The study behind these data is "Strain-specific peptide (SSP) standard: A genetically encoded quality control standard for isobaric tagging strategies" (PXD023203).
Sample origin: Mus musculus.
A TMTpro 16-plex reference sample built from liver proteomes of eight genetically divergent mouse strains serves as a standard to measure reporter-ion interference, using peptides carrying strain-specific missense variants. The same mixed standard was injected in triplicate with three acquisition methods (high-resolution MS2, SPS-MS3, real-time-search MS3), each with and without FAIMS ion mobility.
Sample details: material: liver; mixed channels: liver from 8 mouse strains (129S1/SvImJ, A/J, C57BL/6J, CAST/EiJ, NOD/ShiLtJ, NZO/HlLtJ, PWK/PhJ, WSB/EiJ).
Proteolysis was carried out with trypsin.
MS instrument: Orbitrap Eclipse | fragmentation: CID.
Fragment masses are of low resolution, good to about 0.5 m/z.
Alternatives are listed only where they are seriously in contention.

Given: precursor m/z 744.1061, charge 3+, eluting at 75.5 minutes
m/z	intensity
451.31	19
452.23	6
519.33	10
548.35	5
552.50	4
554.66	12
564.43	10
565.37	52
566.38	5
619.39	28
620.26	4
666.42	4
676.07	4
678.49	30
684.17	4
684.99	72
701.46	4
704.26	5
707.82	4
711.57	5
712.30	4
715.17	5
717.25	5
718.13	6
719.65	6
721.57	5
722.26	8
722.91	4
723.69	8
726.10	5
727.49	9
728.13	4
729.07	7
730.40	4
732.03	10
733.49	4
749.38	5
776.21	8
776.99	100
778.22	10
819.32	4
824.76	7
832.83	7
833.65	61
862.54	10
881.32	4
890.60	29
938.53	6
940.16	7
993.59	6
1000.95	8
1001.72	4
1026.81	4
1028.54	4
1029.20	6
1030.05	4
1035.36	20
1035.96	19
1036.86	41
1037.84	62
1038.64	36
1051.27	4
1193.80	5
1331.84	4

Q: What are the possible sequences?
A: [+304.2071]-GK[+304.2071]NEAEMLAINK[+304.2071] (99%)

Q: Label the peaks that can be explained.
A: y1+ 451.31 | y1+ 13C 452.23 | b4++ 519.33 | y2-NH3+ 548.35 | b5++ 554.66 | y2+ 565.37 | y2+ 13C 566.38 | b6++ 619.39 | y3+ 678.49 | b7++ 684.99 | b9++ 776.99 | b10++ 833.65 | y5+ 862.54 | b3-H2O+ or b11++ 890.60 | y6+ 993.59 | y8+ 1193.80

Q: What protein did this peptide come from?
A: Pyrethroid hydrolase Ces2e (Ces2e, Q8BK48), residues 294 to 305.

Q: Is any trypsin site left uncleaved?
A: Missed sites: 1, after K2.

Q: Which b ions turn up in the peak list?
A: b4, b5, b6, b7, b9 and b10.